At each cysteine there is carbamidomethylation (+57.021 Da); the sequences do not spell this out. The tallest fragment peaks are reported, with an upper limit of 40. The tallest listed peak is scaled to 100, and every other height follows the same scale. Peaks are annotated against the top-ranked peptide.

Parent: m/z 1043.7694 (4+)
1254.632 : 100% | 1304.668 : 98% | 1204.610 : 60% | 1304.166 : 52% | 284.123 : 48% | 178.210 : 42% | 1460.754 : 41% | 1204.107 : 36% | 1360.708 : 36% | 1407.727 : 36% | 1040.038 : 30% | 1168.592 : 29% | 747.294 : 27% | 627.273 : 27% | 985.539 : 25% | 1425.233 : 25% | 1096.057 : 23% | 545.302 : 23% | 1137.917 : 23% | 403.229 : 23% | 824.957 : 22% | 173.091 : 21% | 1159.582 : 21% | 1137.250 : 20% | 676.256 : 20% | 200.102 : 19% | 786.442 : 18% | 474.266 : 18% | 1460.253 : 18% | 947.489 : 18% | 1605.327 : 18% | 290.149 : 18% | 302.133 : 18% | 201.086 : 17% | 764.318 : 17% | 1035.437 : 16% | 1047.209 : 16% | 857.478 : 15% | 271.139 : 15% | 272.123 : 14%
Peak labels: 1254.632 [y24++], 1304.668 [y25++ iso1], 1204.610 [y23++ iso1], 1304.166 [y25++], 284.123 [b3-H2O], 1460.754 [y28++ iso1], 1204.107 [y23++], 1360.708 [y26++], 1407.727 [y14], 1040.038 [y20++], 1168.592 [y22++], 747.294 [b7-NH3], 985.539 [y10], 545.302 [y6], 403.229 [y4], 824.957 [y16++], 173.091 [b2], 1159.582 [y22-H2O++], 676.256 [b6-NH3], 200.102 [internal AQ], 786.442 [y8], 474.266 [y5], 1460.253 [y28++], 290.149 [internal AFA], 302.133 [b3], 201.086 [internal AE], 764.318 [b7], 1035.437 [b10], 857.478 [y9], 271.139 [internal AAQ], 272.123 [internal AAE]
ID: ATEYNNAAEAFAAQLVTAEQSVEDLKGLHDQALQAAGQAK (90%)
Elemental formula: C179H283N51O64
Calculated monoisotopic mass: 4171.0458 Da
Mass error: +0.6 ppm
Explained intensity: 82%
Cleavages seen: 19 of 39
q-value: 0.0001
Protein match: 35 kDa protein (MSMEG_2695, A0QVU2)
Residues: 95-134
Organism: Mycolicibacterium smegmatis
Order not fixed by the main ion series: A1-T2, Y4-A7, A8-A10, F11-A12, A13-Q14, E19-Q20, S21-D24, L25-K26, G27-D30, L33-Q34, G37-K40

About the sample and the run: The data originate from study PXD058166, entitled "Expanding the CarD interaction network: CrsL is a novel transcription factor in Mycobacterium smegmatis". In terms of species, the sample is from Mycolicibacterium smegmatis. Recorded for this sample: material: cells; genotype: ApeB-FLAG; treatment: anhydrotetracycline induction; dose: 10 ng/mL anhydrotetracycline; time: stationary phase (24 h); medium: Middlebrook 7H9 with 0.2% glycerol and 0.05% Tween 80; extract: anti-FLAG immunoprecipitation eluate. Protease used: trypsin. Acquisition details: instrument Orbitrap Fusion Lumos, fragmentation HCD.